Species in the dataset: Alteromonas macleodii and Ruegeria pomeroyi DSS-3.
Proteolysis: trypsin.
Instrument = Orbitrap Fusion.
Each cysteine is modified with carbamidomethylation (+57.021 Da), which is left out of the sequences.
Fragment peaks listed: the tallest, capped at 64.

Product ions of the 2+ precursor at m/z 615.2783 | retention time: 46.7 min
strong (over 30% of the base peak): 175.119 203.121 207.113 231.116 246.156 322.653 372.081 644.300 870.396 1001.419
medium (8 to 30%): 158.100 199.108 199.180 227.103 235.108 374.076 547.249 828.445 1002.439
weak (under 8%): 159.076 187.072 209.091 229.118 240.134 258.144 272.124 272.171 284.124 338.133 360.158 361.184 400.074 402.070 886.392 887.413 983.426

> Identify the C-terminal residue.
Arginine, symbol R.

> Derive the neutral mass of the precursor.
1228.542 Da; that is (m/z − 1.00728) times 2.

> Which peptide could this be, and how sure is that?
1. MVEPEPGEDAR, 0.99

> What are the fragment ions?
internal GE-28 (159.076), y1 (175.119), internal GE (187.072), internal EP-28 (199.108), a2 (203.121), internal EP-18 (209.091), internal EP (227.103), internal VE (229.118), b2 (231.116), y2 (246.156), internal EPG (284.124), y6(2+) (322.653), b3 (360.158), y3 (361.184), y5 (547.249), y6 (644.300), y8 (870.396)

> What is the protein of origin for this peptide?
DNA mismatch repair protein MutL (mutL, Q5LN50, Ruegeria pomeroyi), residues 406 to 416.

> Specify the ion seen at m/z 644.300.
Peak at m/z 644.300, assigned y6: the last 6 residues (PGEDAR), charge 1+.

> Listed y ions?
y1, y2, y3, y5, y6 and y8.